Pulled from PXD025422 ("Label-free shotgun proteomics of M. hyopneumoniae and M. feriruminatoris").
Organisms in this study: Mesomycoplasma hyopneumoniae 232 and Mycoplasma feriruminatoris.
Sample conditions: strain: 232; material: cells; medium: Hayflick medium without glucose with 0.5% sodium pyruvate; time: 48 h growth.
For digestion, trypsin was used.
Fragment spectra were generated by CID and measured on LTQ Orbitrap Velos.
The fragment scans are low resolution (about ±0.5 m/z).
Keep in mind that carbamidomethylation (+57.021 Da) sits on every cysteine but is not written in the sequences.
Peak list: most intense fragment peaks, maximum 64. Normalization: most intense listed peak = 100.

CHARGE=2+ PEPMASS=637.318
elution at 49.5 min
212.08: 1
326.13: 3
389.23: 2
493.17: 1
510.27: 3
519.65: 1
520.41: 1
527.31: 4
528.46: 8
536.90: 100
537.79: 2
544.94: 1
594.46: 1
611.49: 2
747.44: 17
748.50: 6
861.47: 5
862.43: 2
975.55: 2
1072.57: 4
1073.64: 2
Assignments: 389.23 y3 +TLR, 326.13 y5 2+ +NF, 747.44 y6 +P, 861.47 y7 +N, 1072.57 y9 +PN, 536.90 y9 2+, 527.31 b5, 510.27 b5-NH3, 748.50 y6 isotope, 862.43 y7 isotope, 1073.64 y9 isotope
Peptide call: SNPNNPNFTLR
Confidence in the match: 99%
Elemental formula: C54H84N18O18
Calculated mass: 1272.6211 Da
Bond coverage: 5 of 10
Taxon: Mesomycoplasma hyopneumoniae